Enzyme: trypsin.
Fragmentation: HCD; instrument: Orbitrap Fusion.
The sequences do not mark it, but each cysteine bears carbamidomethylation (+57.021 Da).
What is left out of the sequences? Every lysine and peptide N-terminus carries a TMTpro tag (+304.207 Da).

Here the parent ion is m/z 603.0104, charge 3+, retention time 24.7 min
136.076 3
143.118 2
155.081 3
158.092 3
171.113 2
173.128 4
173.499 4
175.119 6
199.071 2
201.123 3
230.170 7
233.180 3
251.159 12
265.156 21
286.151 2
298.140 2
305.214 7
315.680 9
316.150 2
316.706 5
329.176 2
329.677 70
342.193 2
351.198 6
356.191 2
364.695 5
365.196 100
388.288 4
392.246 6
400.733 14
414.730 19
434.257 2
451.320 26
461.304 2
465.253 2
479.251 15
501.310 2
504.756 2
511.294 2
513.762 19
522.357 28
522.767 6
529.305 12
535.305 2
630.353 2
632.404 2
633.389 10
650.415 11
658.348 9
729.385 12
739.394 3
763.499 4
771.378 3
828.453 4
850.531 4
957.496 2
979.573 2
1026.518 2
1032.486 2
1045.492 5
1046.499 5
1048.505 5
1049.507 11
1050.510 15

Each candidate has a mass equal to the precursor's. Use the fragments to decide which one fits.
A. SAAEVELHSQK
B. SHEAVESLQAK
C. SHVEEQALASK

B, peptide SHEAVESLQAK. b and y ions matched: 2 for A, 18 for B and 4 for C.

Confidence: 0.99
Peak annotations: y1 at 451.320, y2 at 522.357, y3 at 650.415, y4 at 763.499, y5 at 850.531, y6 at 979.573, b1 at 392.246, b2 at 529.305, b2 2+ at 265.156, b3 at 658.348, b3 2+ at 329.677, b4 at 729.385, b4 2+ at 365.196, b5 at 828.453, b5 2+ at 414.730, b6 at 957.496, b6 2+ at 479.251, b7 2+ at 522.767, y3-H2O at 632.404, y3-NH3 at 633.389, b2-H2O at 511.294, b4-H2O 2+ at 356.191, b7-H2O at 1026.518, b7-H2O 2+ at 513.762, a2 at 501.310, a3 at 630.353, int AV-CO at 143.118, int AV at 171.113, int SL-CO at 173.128, int SL at 201.123, int VES-H2O at 298.140, int VES at 316.150, cleaved tag at 305.214